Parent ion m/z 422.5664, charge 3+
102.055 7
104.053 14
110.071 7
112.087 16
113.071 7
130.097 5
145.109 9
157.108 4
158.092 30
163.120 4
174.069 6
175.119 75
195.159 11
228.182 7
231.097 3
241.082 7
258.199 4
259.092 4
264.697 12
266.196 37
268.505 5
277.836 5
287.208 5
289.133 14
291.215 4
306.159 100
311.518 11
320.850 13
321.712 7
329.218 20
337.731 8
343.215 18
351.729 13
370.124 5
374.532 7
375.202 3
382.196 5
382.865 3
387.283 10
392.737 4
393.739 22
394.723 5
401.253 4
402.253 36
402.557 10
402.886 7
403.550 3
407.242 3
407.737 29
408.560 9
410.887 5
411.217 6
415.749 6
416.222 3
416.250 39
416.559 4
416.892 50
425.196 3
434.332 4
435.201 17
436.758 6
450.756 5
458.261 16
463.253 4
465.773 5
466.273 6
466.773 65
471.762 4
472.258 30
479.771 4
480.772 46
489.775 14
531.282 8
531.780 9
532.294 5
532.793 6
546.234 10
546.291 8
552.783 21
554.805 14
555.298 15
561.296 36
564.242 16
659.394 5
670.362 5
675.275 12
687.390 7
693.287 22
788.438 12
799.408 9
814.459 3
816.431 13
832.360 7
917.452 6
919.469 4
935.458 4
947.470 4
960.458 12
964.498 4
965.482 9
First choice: (+144.10)-K(+144.10)REEEMR
Match confidence: very strong, 99%
PTMs: an iTRAQ 4-plex tag on the N-terminus and an iTRAQ 4-plex tag on K1; Elemental formula: C46[13C]6H92N16[15N]2O16S; Monoisotopic mass: 1264.6801 Da; Explained intensity: 49%; Bond coverage: 6 of 6; Protein match: Transmembrane emp24 domain-containing protein 10 (Tmed10, Q9D1D4); Organism: Mus musculus; Neutral mass: 1264.677 Da; Residues the ladder does not order: none
Identified fragments:
imm E: 102.055
imm M: 104.053
imm R-NH3: 112.087
intact tag: 145.109
y(1)-H2O: 157.108
y(1)-NH3: 158.092
y(1): 175.119
internal-EE-CO: 231.097
internal-EE-H2O: 241.082
internal-EE: 259.092
b(2)^2: 287.208
y(2)-NH3: 289.133
y(2): 306.159
b(3)-NH3^2: 343.215
b(3)^2: 351.729
b(4)-H2O^2: 407.242
b(4)-NH3^2: 407.737
b(4)^2: 416.250
prec-H2O^3: 416.559
prec-NH3^3: 416.892
y(6)^2: 425.196
y(3): 435.201
b(5)-H2O^2: 471.762
b(5)-NH3^2: 472.258
b(5)^2: 480.772
y(4)-H2O: 546.234
b(6)^2: 546.291
y(4): 564.242
y(5)-H2O: 675.275
y(5): 693.287
b(4)-NH3: 814.459
y(6)-NH3: 832.360

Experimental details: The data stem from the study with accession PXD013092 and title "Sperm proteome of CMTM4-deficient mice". The biological source of the sample is Mus musculus. The sample: material: sperm; itraq mix: Cmtm4 knockout and wild type. The digestion used trypsin. Instrument of acquisition: Q Exactive.